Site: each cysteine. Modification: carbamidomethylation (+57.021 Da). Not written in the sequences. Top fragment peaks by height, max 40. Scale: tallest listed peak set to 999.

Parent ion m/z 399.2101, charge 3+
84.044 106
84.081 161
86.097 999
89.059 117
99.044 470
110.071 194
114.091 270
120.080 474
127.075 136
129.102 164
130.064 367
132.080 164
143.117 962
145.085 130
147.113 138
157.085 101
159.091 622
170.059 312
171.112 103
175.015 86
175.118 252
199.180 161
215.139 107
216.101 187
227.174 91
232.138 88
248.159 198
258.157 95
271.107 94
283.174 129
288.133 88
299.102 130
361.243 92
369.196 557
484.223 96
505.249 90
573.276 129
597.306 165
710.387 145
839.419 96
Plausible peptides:
* AVWELLDHGR (almost certain)
PTMs: none
Molecular formula: C54H82N16O15
Calculated monoisotopic mass: 1194.6146 Da
Precursor error: -5.1 ppm
Backbone bonds with an ion: 7 of 9
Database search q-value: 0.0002
Protein: dTDP-4-dehydrorhamnose reductase (NITMOv2_4840, A0A0K2GJS6)
Taxon: Nitrospira moscoviensis
Stretches of unproven order: A1-V2, W3-E4
Annotated peaks: 84.04 -> immonium E-H2O; 86.10 -> immonium L/I; 110.07 -> immonium H; 143.12 -> a2; 159.09 -> immonium W; 171.11 -> b2; 175.12 -> y1; 199.18 -> int(LL-CO); 227.17 -> int(LL); 232.14 -> y2; 369.20 -> y3; 484.22 -> y4; 597.31 -> y5; 710.39 -> y6

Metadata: Taxon: Nitrospira moscoviensis. The sample: run type: fraction series; strain: M-1; genome: NZ_CP011801.1; material: cells; medium: NOB mineral salts medium with nitrite; setting: membrane bioreactor, steady state; extract: soluble protein fraction, high pH reversed-phase fractionated; fraction: high pH fraction 6. The peptides come from proteins digested with trypsin. The experiment used Q Exactive as its mass spectrometer.